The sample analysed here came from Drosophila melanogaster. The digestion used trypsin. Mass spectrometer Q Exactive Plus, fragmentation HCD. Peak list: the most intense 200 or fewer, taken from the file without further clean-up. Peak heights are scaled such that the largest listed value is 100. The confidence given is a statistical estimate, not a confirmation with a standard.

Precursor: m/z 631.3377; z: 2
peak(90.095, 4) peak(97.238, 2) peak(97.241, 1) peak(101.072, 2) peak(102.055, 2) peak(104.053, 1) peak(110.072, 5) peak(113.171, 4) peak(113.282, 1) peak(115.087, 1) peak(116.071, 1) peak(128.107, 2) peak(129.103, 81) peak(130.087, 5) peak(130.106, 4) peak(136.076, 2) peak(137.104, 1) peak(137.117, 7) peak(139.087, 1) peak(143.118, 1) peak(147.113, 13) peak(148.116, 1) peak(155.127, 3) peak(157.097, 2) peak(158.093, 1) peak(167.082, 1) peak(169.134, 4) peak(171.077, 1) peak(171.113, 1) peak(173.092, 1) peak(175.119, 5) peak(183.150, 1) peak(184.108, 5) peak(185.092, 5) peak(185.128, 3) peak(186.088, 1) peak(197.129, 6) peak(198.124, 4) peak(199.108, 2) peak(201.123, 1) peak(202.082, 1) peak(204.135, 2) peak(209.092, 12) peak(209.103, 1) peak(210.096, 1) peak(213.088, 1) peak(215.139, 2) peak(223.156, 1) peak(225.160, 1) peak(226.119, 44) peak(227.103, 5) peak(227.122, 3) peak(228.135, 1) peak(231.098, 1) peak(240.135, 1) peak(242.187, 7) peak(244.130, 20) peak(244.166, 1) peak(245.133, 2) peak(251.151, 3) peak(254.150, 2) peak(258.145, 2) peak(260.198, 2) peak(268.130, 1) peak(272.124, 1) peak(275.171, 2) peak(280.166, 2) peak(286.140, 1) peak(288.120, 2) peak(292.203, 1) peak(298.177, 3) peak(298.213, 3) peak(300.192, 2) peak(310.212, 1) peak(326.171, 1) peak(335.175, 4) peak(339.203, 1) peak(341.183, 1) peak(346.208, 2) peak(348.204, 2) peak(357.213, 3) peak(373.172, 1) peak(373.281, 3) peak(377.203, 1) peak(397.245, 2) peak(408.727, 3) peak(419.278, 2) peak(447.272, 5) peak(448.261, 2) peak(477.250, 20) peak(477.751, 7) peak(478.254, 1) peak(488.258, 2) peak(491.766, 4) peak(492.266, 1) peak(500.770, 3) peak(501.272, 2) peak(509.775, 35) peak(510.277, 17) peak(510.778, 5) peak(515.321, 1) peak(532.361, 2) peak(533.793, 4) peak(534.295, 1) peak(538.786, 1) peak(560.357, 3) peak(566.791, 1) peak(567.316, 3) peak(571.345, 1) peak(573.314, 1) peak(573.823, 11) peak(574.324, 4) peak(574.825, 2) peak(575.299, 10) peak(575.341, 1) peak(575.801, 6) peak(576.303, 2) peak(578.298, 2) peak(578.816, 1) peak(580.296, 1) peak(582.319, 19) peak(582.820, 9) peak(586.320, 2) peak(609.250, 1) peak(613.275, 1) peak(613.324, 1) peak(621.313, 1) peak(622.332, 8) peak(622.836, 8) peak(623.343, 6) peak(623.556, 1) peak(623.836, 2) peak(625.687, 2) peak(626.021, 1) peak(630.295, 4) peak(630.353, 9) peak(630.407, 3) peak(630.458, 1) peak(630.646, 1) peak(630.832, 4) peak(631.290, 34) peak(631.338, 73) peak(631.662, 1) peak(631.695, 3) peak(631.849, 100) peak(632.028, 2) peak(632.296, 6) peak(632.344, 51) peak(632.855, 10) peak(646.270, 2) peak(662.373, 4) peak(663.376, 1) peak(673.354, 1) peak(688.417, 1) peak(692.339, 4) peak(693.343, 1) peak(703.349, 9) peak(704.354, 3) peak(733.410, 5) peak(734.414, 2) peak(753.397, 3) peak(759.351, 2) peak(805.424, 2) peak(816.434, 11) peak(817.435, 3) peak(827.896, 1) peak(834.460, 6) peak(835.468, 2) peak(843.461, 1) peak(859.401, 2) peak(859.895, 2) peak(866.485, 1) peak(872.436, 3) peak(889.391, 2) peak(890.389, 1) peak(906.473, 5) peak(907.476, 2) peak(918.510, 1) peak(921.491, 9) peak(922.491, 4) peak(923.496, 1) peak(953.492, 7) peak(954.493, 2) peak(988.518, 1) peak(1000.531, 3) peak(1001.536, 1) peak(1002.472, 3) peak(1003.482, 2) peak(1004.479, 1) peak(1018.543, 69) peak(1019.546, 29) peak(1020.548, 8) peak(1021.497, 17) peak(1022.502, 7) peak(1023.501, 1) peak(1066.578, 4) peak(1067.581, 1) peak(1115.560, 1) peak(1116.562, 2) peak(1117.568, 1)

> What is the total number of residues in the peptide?
12 residues in total.

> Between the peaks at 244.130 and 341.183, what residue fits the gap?
Subtraction gives 97.053, which matches the residue mass of proline (P) (97.053).

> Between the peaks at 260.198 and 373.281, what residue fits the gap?
The gap amounts to 113.083; the matching residue is leucine or isoleucine (L/I) at residue mass 113.084.

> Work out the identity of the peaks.
| m/z | ion |
|---|---|
| 147.113 | y1 |
| 260.198 | y2 |
| 373.281 | y3 |
| 575.341 | y5 |
| 662.373 | y6 |
| 733.410 | y7 |
| 834.460 | y8 |
| 921.491 | y9 |
| 1018.543 | y10 |
| 509.775 | y10 2+ |
| 573.823 | y11 2+ |
| 244.130 | b2 |
| 341.183 | b3 |
| 889.391 | b9 |
| 1002.472 | b10 |
| 1115.560 | b11 |
| 129.103 | y1-H2O |
| 130.087 | y1-NH3 |
| 242.187 | y2-H2O |
| 408.727 | y8-H2O 2+ |
| 1000.531 | y10-H2O |
| 500.770 | y10-H2O 2+ |
| 226.119 | b2-H2O |
| 227.103 | b2-NH3 |
| 622.332 | precursor-H2O 2+ |
| 631.338 | precursor 2+ |
| 157.097 | int. PS-CO |
| 167.082 | int. PS-H2O |
| 173.092 | int. TA |
| 185.092 | int. PS |
| 268.130 | int. PST-H2O |
| 286.140 | int. PST |
| 130.106 | y1-H2O isotope |
| 148.116 | y1 isotope |
| 227.122 | b2-H2O isotope |
| 245.133 | b2 isotope |
| 501.272 | y10-H2O 2+ isotope |
| 510.277 | y10 2+ isotope |
| 510.778 | y10 2+ 2nd isotope |
| 574.324 | y11 2+ isotope |
| 574.825 | y11 2+ 2nd isotope |
| 622.836 | precursor-H2O 2+ isotope |
| 623.343 | precursor-H2O 2+ 2nd isotope |
| 663.376 | y6 isotope |
| 734.414 | y7 isotope |
| 835.468 | y8 isotope |
| 890.389 | b9 isotope |
| 922.491 | y9 isotope |
| 923.496 | y9 2nd isotope |
| 1001.536 | y10-H2O isotope |
| 1003.482 | b10 isotope |
| 1004.479 | b10 2nd isotope |
| 1019.546 | y10 isotope |
| 1020.548 | y10 2nd isotope |
| 1116.562 | b11 isotope |
| 1117.568 | b11 2nd isotope |

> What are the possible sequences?
1) DKPSTASSDLIK | 99%
Probably co-isolated: VPIHLQSAQNR, charge 2, m/z 631.85; its peaks: y1 175.119, b2 197.129, b3 310.212, b4 447.272, y4 488.258, b5 560.357, b6 688.417, y6 703.349, y7 816.434, y8 953.492, y9 1066.578